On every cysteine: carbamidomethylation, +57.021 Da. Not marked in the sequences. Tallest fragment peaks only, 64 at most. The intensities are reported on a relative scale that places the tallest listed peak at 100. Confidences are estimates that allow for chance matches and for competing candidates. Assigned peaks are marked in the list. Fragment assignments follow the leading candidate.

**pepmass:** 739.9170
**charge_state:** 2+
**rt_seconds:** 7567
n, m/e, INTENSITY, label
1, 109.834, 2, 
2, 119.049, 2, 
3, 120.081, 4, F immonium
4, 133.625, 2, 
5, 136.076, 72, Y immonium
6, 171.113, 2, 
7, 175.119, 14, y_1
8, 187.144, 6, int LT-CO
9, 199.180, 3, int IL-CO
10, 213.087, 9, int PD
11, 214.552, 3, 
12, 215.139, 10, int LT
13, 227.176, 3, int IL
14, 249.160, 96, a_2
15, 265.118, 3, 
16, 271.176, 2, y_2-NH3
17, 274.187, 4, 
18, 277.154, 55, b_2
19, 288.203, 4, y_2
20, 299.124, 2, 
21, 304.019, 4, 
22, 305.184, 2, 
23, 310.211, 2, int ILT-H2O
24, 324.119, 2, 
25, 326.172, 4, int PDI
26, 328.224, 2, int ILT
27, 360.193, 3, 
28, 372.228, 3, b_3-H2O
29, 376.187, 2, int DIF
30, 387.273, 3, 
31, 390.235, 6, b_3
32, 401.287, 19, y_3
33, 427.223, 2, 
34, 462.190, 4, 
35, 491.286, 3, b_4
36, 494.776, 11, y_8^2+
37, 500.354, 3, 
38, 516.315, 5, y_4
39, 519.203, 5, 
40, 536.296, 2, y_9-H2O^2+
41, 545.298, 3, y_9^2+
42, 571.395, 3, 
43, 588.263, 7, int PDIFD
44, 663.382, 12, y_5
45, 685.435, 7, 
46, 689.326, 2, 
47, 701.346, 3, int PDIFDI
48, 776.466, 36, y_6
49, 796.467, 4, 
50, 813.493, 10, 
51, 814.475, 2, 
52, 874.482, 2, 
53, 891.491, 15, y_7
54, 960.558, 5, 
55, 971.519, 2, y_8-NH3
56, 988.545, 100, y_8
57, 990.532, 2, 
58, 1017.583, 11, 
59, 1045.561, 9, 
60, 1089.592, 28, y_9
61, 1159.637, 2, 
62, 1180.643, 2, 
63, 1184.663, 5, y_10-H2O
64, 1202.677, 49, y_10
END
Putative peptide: YILTPDIFDILR
Confidence: 0.99
Modified residues: none | Molecular formula: C71H111N15O19 | Theoretical neutral mass: 1477.8181 Da | Precursor error: +0.9 ppm | Share of listed intensity explained: 85% | Backbone bonds with an ion: 10 of 11 | Residues whose order the peaks leave open: Y1-I2

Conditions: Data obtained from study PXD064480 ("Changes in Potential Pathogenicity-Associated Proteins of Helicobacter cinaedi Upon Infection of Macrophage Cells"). In terms of species, the sample is from Helicobacter cinaedi CCUG 18818 = ATCC BAA-847. The sample: strain: ATCC BAA-847. Protein cleavage by trypsin. The peptides were measured on Q Exactive HF.